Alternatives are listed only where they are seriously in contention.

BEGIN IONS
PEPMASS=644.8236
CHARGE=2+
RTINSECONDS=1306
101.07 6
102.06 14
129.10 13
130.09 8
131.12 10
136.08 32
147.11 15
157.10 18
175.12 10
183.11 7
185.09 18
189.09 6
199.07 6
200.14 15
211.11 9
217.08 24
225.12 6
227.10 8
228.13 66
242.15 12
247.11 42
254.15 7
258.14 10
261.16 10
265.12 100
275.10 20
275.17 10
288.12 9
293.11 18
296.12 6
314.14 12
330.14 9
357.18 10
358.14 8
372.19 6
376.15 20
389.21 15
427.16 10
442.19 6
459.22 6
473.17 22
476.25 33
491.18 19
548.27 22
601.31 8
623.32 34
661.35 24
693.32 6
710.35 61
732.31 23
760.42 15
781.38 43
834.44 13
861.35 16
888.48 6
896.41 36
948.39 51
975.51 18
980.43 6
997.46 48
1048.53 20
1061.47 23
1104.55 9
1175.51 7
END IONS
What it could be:
* SPESQVIGENTK	confident
Elemental formula: C53H89N15O22
Precursor error: +1.5 ppm
Intensity explained: 18%
Protein match: Isoform 2 of Zinc finger Ran-binding domain-containing protein 2 (ZRANB2, O95218-2)
Protein positions: 307-318
Neutral mass: 1287.633 Da
Order taken from the database: G8-T11
Fragment ions: 101.07 = Imm-Q, 102.06 = Imm-E, 129.10 = y1-H2O, 130.09 = y1-NH3, 147.11 = y1, 157.10 = a2, 185.09 = b2, 296.12 = b3-H2O, 314.14 = b3, 548.27 = y5, 601.31 = y11^2, 661.35 = y6, 760.42 = y7, 888.48 = y8, 975.51 = y9, 1104.55 = y10
Another precursor seems to contribute: INISEGNC(cam)PER, 2+, precursor 644.80. Ions: 175.12 = y1, 228.13 = b2, 732.31 = y6, 861.35 = y7, 948.39 = y8, 1061.47 = y9, 1175.51 = y10

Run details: Sample origin: Homo sapiens. Sample details: treatment: bait: biotinylated LINC00955 RNA probe. Enzyme used for proteolysis: trypsin. The instrument in this experiment was Q Exactive HF; ions were fragmented by HCD.